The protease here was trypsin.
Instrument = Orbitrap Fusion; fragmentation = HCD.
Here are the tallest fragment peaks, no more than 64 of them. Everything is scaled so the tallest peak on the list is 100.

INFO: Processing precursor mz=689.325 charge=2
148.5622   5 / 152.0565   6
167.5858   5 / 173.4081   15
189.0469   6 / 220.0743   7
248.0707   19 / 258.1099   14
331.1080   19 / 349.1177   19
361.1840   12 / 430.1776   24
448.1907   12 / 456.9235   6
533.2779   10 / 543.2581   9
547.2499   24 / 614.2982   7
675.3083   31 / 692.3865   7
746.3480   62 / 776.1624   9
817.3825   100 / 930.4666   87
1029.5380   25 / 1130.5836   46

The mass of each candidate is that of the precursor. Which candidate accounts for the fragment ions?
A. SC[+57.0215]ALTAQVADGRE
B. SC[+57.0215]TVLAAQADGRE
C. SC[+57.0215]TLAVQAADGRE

Candidate B, SC[+57.0215]TVLAAQADGRE. Matching b and y ions: 4 for A, 11 for B and 7 for C.

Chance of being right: 99%
Peak identities: 220.0743 -> a2 | 248.0707 -> b2 | 331.1080 -> b3-H2O | 349.1177 -> b3 | 361.1840 -> y3 | 430.1776 -> b4-H2O | 448.1907 -> b4 | 543.2581 -> b5-H2O | 547.2499 -> y5 | 614.2982 -> b6-H2O | 675.3083 -> y6 | 746.3480 -> y7 | 817.3825 -> y8 | 930.4666 -> y9 | 1029.5380 -> y10 | 1130.5836 -> y11